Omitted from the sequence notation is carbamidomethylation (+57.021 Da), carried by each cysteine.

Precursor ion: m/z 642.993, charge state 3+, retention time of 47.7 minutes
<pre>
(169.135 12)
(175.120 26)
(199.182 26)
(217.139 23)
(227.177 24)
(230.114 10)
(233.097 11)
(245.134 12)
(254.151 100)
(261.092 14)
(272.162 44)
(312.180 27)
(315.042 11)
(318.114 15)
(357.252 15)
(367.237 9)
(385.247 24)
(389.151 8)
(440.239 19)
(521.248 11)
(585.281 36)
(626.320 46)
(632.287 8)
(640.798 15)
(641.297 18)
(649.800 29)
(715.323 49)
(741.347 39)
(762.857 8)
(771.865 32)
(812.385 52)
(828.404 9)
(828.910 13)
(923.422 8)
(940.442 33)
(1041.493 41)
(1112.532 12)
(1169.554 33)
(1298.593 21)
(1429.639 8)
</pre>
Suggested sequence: GTLLIMEGATQADWQHR 99%
PTMs: none | Monoisotopic mass: 1925.9418 Da | Explained intensity: 97% | Cleavages seen: 14 of 16 | Taxon: Homo sapiens | Observed mass: 1925.957 Da | Residues the ladder does not order: G1-L3
Peak labels: 175.12 -> y1, 199.18 -> internal LL-CO, 217.14 -> internal IM-CO, 227.18 -> internal LL, 230.11 -> internal TQ, 233.10 -> internal ME-CO, 245.13 -> internal IM, 254.15 -> b3-H2O, 261.09 -> internal ME, 272.16 -> b3, 312.18 -> y2, 318.11 -> internal MEG, 357.25 -> a4, 367.24 -> b4-H2O, 385.25 -> b4, 389.15 -> internal MEGA, 440.24 -> y3, 521.25 -> y8 2+, 585.28 -> y10 2+, 626.32 -> y4, 640.80 -> y11-H2O 2+, 641.30 -> y11-H2O 2+ iso1, 649.80 -> y11 2+, 715.32 -> y12 2+, 741.35 -> y5, 762.86 -> y13-H2O 2+, 771.87 -> y13 2+, 812.39 -> y6, 828.40 -> y14 2+, 828.91 -> y14 2+ iso1, 923.42 -> y7-NH3, 940.44 -> y7, 1041.49 -> y8, 1112.53 -> y9, 1169.55 -> y10, 1298.59 -> y11, 1429.64 -> y12

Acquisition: Material from Homo sapiens was analysed. MS2 fragmentation method: HCD.